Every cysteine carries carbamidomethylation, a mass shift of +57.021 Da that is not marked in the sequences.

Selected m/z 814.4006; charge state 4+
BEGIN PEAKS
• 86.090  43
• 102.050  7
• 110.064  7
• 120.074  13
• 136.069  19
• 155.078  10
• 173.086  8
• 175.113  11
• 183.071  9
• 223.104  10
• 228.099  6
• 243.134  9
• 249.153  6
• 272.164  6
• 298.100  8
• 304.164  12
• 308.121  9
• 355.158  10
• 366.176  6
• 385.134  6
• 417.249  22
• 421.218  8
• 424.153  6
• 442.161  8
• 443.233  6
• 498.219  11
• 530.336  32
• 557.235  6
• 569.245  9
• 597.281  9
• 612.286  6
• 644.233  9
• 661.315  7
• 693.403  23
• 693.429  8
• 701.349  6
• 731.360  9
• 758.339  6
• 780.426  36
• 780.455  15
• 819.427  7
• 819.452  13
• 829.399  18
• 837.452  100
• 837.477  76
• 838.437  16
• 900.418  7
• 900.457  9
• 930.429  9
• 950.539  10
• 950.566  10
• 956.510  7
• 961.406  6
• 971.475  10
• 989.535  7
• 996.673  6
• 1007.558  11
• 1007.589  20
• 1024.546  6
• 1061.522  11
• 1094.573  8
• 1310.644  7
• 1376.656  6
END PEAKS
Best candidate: EADGSDSLEGFVLCHSIAGGTGSGLGSYLLER (high)
Chemical formula: C138H216N38O51S | Monoisotopic mass: 3253.5197 Da | Error: +16.4 ppm | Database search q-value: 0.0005 | Measured neutral mass: 3253.573 Da | Order taken from the database: E1-G10, F11-V12, L13-H15, S16-G22
Annotation: 175.113 y1; 183.071 b2-18; 243.134 internal LE; 272.164 internal SIA; 298.100 b3-18; 304.164 y2; 385.134 internal CHS; 417.249 y3; 421.218 internal LGSY; 442.161 b5-18; 498.219 internal LCHS; 530.336 y4; 644.233 b7-18; 693.403 y5; 780.426 y6; 819.427 y17^2; 819.452 y7-18; 837.452 y7; 900.418 b17-18^2; 950.539 y8; 961.406 b10; 989.535 y9-18; 1007.558 y9; 1024.546 y20^2; 1094.573 y10

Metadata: The sample was sourced from Homo sapiens. Conditions of this sample: strain: TIG-120; material: dermal fibroblast cells. Protein cleavage by trypsin. The measurements were made on TripleTOF 5600.